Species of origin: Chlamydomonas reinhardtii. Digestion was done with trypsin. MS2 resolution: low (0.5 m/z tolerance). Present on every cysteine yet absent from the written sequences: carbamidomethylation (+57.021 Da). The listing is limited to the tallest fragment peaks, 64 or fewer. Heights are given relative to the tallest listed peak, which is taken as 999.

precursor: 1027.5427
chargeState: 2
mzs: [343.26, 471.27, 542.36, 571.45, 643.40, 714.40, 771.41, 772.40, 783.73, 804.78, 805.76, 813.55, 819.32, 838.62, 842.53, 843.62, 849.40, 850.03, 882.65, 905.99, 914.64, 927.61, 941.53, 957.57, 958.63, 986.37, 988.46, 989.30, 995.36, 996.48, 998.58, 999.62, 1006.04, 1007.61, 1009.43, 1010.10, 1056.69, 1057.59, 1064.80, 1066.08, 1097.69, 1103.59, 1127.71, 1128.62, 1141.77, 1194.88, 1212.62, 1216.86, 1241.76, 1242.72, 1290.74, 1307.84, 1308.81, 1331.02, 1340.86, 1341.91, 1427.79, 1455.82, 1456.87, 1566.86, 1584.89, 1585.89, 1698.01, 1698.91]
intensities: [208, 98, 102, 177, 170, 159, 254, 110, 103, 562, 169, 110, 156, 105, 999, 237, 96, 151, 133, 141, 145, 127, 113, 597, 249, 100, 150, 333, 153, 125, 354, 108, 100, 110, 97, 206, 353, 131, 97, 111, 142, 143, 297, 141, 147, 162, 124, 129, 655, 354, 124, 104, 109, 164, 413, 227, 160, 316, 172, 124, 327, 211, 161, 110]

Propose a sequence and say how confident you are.
ATAIIEDVNAVDAGATAKPAR
Match confidence: almost certain

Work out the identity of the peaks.
y9 (842.53), y13 (1241.76), y10 (957.57), y14 (1340.86), b10 (998.58), y13 isotope (1242.72), y11 (1056.69), y16 (1584.89), y15 (1455.82), y12 (1127.71), y8 (771.41), y10 isotope (958.63), y9 isotope (843.62), y14 isotope (1341.91), y16 isotope (1585.89), y3 (343.26), a6 (571.45), y15 isotope (1456.87), y6 (643.40), y17 (1698.01), b7 or y7 (714.40), b11 (1097.69), y18++ (905.99), y12 isotope (1128.62), y11 isotope (1057.59), b9 (927.61), b12 (1212.62), b17-NH3 or y16-H2O (1566.86), y19++ (941.53), y17 isotope (1698.91), y8 isotope (772.40), b8 (813.55), b10 isotope (999.62), y5 (542.36), y4 (471.27)

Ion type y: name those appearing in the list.
y3, y4, y5, y6, y8, y9, y10, y11, y12, y13, y14, y15, y16, y17, y18 and y19.

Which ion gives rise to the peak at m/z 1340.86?
m/z 1340.86, ion y14, the last 14 residues (VNAVDAGATAKPAR), charge 1+.

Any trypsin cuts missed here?
Missed sites: 0.